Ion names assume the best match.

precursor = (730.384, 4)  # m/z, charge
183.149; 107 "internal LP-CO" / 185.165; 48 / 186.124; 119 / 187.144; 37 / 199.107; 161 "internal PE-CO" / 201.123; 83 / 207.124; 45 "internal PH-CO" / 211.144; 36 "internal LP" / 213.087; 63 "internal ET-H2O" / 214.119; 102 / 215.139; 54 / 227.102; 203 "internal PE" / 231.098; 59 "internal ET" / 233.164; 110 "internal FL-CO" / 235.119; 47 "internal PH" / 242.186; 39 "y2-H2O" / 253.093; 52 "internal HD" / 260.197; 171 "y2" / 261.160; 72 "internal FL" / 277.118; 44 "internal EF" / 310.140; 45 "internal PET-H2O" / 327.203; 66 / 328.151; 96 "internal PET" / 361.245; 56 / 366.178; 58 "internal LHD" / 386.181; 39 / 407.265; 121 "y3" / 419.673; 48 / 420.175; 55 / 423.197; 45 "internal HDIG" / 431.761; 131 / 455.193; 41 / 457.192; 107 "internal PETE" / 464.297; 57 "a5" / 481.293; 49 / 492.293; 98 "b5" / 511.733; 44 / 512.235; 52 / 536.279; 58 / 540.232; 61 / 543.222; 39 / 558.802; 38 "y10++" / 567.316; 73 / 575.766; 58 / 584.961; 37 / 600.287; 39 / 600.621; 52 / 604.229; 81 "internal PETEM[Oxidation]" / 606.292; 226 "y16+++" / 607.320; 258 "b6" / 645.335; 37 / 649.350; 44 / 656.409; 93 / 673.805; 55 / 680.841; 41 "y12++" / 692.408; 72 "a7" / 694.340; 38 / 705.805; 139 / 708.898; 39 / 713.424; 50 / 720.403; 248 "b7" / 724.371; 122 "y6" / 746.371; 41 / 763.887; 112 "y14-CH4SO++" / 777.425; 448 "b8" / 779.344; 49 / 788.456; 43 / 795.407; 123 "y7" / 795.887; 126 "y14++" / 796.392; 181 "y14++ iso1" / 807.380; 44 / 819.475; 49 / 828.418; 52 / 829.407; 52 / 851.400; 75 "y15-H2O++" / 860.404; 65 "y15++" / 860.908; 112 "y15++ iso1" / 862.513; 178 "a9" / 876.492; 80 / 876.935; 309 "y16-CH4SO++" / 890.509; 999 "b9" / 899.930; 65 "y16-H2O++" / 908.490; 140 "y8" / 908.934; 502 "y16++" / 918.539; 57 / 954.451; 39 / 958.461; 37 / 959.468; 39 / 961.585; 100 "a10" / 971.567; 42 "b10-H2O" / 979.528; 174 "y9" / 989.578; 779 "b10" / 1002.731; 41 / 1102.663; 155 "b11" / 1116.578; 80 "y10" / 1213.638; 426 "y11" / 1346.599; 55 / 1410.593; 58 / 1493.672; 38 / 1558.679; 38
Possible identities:
1) AGLLHDIGLVLPETEM[Oxidation]PHALAGMEFLK [99%]
Monoisotopic mass: 2917.5082 Da
Explained intensity: 75%
Bonds covered: 18 of 26
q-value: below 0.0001
Protein's organism: Chlorobaculum tepidum
Measured neutral mass: 2917.507 Da

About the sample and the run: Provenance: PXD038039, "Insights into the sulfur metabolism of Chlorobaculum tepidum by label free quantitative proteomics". Derived from Chlorobaculum tepidum TLS. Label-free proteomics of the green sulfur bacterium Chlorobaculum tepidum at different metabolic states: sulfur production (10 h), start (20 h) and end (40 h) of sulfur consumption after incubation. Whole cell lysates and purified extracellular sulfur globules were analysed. Conditions of this sample: material: whole cell lysate; time: 40 hours post incubation. The digestion used trypsin. Acquired with HCD fragmentation.